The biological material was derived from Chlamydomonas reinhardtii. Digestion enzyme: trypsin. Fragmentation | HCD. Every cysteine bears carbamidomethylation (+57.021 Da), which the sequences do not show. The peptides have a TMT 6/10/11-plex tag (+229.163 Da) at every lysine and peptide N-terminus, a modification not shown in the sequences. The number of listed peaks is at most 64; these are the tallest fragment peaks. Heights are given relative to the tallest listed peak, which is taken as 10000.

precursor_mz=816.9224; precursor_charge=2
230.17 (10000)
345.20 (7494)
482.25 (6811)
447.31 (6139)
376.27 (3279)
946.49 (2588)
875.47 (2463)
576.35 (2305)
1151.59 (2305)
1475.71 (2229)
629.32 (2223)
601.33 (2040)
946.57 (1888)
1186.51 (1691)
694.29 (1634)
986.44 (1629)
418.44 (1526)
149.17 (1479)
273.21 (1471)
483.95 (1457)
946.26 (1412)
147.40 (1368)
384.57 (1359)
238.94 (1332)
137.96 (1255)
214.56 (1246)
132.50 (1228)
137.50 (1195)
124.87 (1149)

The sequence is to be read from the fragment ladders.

The precursor is at m/z 816.9224, its charge is 2+, and its neutral mass is 1631.830 Da.

In the y series, reading runs from the C-terminus and begins at water plus a proton (19.018):
y1 376.27: +357.25 = K(+229.16)
y2 447.31: +71.04 = A
y3 576.35: +129.04 = E
y(n) 875.47: +299.12 = a stretch that the mass alone does not identify
y(n) 1151.59: +276.12 = maybe E + F; order not shown
What is left from the last y ion to MH+: 481.25 = maybe D + H, after taking off the terminal +229.16; order not shown

Reading from the N-terminal end, the b series starts at a proton (1.007):
b1 345.20: +344.19 = D with the terminal +229.16
b2 482.25: +137.05 = H
b3 629.32: +147.07 = F
b(n) 986.44: +357.12 = a stretch that the mass alone does not identify

b 629.32 plus y 875.47 differs from the neutral mass plus two protons by 129.05 = E
b 986.44 plus y 875.47 differs from the neutral mass plus two protons by 228.07 = a stretch that the mass alone does not identify
b 986.44 plus y 576.35 differs from the neutral mass plus two protons by 71.05 = A

Sequence with mass gaps: DHFE[gap 228.07]AEAK.

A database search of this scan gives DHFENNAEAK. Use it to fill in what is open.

Gap 228.07 -> NN (228.086)
Total: 1631.831 Da calculated, 1631.830 Da from the precursor.

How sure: firm
Explained peaks:
230.17  whole tag
345.20  b1
376.27  y1
447.31  y2
482.25  b2
576.35  y3
601.33  a3
629.32  b3
875.47  y6
986.44  b6
1151.59  y8